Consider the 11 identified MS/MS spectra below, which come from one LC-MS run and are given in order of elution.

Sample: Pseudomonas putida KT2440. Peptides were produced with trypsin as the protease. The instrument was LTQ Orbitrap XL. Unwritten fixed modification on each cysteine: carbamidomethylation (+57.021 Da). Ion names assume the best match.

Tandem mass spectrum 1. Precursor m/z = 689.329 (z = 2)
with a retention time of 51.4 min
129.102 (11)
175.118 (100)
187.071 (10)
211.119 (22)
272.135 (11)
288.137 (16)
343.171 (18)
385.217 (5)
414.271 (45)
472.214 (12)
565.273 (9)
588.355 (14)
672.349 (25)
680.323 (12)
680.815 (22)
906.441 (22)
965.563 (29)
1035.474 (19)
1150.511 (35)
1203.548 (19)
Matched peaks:
175.12,y1
565.27,y5
906.44,y9
1035.47,y10
1150.51,y11
343.17,b3
472.21,b4
211.12,b2-NH3
680.32,p-H2O++
680.82,p-NH3++
187.07,EG internal
272.14,RD internal
Call: ARDEGGQVFGGER (90%)

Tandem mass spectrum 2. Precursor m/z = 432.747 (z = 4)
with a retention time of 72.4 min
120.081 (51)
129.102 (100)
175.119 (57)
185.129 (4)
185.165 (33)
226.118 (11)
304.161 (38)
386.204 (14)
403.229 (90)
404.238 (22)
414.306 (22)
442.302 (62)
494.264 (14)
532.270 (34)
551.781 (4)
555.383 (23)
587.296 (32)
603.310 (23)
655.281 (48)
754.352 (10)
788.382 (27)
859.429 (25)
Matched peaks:
175.12,y1
304.16,y2
403.23,y3
532.27,y4
603.31,y5
788.38,y7
859.43,y8
494.26,y9++
551.78,y10++
587.30,y11++
442.30,b4
555.38,b5
386.20,y3-NH3
414.31,a4
185.13,LA internal
Call: KVTLLADKAGQAEVER (99%)

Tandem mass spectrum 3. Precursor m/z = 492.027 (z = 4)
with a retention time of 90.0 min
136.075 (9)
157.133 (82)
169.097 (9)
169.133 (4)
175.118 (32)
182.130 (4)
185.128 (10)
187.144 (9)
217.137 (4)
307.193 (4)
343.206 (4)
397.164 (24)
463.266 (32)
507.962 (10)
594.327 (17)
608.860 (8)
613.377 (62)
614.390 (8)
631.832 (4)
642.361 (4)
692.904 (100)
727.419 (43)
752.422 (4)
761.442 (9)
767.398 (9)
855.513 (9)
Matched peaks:
175.12,y1
613.38,y5
307.19,y5++
727.42,y6
855.51,y7
608.86,y10++
692.90,y12++
761.44,y13++
507.96,y13+++
594.33,y15+++
185.13,b2
752.42,y13-H2O++
157.13,a2
169.10,PA internal
397.16,MQH internal
Call: ALMQHPAFTLKNPNKVR (99%)

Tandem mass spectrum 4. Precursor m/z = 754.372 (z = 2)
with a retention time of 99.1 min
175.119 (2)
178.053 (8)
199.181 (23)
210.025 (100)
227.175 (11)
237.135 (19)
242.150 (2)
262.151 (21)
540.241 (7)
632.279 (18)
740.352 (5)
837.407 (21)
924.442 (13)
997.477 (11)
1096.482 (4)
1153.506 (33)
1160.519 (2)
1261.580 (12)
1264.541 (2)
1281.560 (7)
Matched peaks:
175.12,y1
262.15,y2
540.24,y4
740.35,y6
837.41,y7
924.44,y8
1096.48,y10
1153.51,y11
1281.56,y12
227.18,b2
1264.54,y12-NH3
632.28,y12-H2O++
199.18,a2
242.15,LQ internal
Call: ILQGGDSPSLYDSR (99%)

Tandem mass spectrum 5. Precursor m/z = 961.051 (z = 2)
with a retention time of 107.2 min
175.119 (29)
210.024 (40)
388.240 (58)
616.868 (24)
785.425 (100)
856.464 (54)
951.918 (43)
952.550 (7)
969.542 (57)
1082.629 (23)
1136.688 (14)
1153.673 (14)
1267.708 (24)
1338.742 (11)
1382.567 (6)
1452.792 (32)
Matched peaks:
175.12,y1
785.43,y7
856.46,y8
969.54,y9
1082.63,y10
1153.67,y11
1267.71,y12
1338.74,y13
1452.79,y14
952.55,b10
1136.69,b12
Call: LKAGVNANAILAPQQGVTR (99%)

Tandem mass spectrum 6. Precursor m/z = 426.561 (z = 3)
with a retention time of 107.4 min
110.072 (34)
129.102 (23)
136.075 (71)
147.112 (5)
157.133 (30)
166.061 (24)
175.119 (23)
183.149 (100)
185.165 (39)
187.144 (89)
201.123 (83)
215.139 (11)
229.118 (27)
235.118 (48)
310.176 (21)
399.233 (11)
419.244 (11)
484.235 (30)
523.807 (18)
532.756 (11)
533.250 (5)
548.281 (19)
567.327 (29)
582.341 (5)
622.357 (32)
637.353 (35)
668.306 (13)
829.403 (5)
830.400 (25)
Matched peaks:
175.12,y1
419.24,y3
548.28,y4
399.23,b3
567.33,b5
136.08,imm. Y
Call: ERIPAYEMIR (99%)

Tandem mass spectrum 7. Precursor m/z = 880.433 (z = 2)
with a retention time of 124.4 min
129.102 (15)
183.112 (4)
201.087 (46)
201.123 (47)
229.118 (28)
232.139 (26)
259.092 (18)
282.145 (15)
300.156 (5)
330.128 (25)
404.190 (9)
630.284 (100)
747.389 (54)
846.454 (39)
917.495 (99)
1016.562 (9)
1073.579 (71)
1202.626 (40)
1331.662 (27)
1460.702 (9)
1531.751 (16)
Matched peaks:
747.39,y6
846.45,y7
917.50,y8
1016.56,y9
1073.58,y10
1202.63,y11
1331.66,y12
1460.70,y13
1531.75,y14
229.12,b2
300.16,b3
129.10,y1-H2O
282.15,b3-H2O
201.12,a2
201.09,AE internal
259.09,EE internal
330.13,AEE internal
Call: EVAEEEGVAVTEQELK (99%)

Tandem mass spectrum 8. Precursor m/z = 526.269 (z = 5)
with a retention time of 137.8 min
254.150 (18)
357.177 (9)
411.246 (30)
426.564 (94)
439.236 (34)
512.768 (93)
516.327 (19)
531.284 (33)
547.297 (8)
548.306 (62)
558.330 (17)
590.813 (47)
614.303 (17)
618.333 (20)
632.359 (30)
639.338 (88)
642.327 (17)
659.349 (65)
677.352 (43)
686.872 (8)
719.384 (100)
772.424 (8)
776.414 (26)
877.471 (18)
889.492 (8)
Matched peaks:
411.25,y3
548.31,y4
677.35,y5
776.41,y6
877.47,y7
439.24,y7++
512.77,y8++
590.81,y10++
639.34,y11++
426.56,y11+++
531.28,y4-NH3
254.15,PGV internal
Call: IGEDVSEKLDYTPGVFTVEHHVR (90%)

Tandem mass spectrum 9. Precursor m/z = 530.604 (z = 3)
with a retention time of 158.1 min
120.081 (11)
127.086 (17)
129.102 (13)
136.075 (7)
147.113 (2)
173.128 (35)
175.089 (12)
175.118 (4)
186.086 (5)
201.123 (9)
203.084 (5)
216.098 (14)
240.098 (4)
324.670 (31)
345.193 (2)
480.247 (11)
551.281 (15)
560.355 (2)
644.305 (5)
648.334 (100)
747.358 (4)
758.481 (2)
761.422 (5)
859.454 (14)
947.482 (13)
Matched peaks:
147.11,y1
480.25,y4
551.28,y5
648.33,y6
324.67,y6++
761.42,y7
203.08,b2
644.31,b6
129.10,y1-H2O
175.09,a2
186.09,AN internal
120.08,imm. F
Call: AMEQAIANLPAGFEK (99%)

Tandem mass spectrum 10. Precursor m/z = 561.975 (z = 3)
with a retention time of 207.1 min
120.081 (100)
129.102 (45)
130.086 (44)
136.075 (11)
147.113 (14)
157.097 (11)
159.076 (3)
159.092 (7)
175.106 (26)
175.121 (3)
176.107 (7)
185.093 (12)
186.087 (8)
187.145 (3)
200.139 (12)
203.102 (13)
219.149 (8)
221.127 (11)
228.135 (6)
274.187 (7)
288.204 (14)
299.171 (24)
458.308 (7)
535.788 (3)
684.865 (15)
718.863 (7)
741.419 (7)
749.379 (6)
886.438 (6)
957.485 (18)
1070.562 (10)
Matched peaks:
147.11,y1
749.38,y7
886.44,y8
957.49,y9
1070.56,y10
535.79,y10++
684.87,y13++
741.42,y14++
203.10,b2
129.10,y1-H2O
130.09,y1-NH3
185.09,b2-H2O
175.11,a2
299.17,LAN internal
Call: TTLANIIAHEMGVSVK (90%)

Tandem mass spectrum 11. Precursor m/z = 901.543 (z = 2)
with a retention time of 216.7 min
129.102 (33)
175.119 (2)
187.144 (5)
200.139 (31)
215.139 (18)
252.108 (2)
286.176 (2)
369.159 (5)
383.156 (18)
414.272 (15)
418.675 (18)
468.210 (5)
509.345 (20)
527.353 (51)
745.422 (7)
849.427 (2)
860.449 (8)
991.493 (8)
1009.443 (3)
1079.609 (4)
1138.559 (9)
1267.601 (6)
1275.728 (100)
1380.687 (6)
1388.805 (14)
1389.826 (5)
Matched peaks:
1079.61,y11
1275.73,y13
1388.81,y14
215.14,b2
286.18,b3
414.27,b4
527.35,b5
129.10,y1-H2O
509.35,b5-H2O
187.14,a2
200.14,AK internal
Call: TLAKLPVTIVTGFLGSGK (90%)